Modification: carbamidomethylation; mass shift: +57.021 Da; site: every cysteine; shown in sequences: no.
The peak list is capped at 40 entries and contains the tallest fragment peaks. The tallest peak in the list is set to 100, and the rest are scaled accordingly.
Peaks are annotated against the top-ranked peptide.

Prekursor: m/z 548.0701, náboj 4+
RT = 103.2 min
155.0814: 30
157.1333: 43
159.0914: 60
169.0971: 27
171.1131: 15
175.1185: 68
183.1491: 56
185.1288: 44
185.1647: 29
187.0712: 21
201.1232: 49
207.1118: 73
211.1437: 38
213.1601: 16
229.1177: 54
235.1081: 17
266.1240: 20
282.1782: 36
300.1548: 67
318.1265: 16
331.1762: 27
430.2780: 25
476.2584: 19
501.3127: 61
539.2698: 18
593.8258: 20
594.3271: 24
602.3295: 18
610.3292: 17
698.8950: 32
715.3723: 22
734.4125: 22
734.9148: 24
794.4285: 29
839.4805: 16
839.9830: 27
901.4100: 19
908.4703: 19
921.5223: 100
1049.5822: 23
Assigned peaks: y1 = 175.1185, y8 = 921.5223, y9 = 1049.5822, y10^2 = 593.8258, y12^2 = 698.8950, y13^2 = 734.4125, y15^2 = 839.4805, b2 = 229.1177, b3 = 300.1548, a2 = 201.1232, int PLA = 282.1782, int PLHQ = 476.2584, y10^2 iso1 = 594.3271, y13^2 iso1 = 734.9148, y15^2 iso1 = 839.9830
Candidate sequences:
1. LDALVPLAPLHQPHNLTAIR, 0.90
PTMs: none
Elemental formula: C100H165N29O26
Bond coverage: 9 of 19
Measured neutral mass: 2188.251 Da
Order not fixed by the main ion series: L1-D2, L4-V5, P6-L7, P9-L10, P13-I19

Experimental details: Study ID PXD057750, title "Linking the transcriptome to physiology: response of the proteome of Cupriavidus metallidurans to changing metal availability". Organism of origin: Cupriavidus metallidurans CH34. Conditions of this sample: medium: Tris-buffered mineral salt medium with sodium gluconate. The digestion used trypsin. Instrument = Orbitrap Exploris 480; fragmentation = HCD.